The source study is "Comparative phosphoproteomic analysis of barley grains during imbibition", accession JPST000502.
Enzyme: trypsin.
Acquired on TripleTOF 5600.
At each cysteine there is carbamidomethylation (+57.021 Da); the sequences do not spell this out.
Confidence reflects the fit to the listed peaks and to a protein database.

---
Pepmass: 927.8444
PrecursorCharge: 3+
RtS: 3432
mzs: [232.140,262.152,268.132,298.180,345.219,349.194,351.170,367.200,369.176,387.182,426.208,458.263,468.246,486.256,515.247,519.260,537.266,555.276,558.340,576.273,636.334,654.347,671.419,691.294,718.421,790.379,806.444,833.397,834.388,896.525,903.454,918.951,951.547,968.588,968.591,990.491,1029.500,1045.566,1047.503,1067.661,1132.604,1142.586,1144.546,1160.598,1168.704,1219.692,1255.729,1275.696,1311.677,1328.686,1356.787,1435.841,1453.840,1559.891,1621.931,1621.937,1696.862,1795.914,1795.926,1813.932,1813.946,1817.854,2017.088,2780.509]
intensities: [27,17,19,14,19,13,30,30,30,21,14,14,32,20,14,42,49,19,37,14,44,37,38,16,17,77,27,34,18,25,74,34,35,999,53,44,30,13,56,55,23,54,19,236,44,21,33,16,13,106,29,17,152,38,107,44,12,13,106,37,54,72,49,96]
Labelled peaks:
ion	m/z
y2	232.140
y3	345.219
y5	558.340
y6	671.419
y9	968.588
y10	1067.661
y11	1168.704
y12	1255.729
y13	1356.787
y14	1453.840
y16	1621.931
y18++	896.525
b5	576.273
b6	691.294
b7	790.379
b8	903.454
b9	990.491
b10	1047.503
b11	1160.598
b13	1328.686
b18	1813.932
y9-NH3	951.547
y14-H2O	1435.841
y14-H2O++	718.421
b10-H2O	1029.500
b11-H2O	1142.586
b13-NH3	1311.677
b17-H2O	1696.862
b18-H2O	1795.926
a11	1132.604
internal PAPT	367.200
internal PTSTV	486.256
internal PAPTST	555.276
Top hit: FATQQDVLSGLPAPTSTVPSLLNVLGR
Chance of being right: 99%
Chemical formula: C124H205N33O39
Precursor mass error: +1.5 ppm
Bonds covered: 17 of 26
Residues the ladder does not order: F1-Q5, P12-A13, P19-L21, N23-V24, G26-R27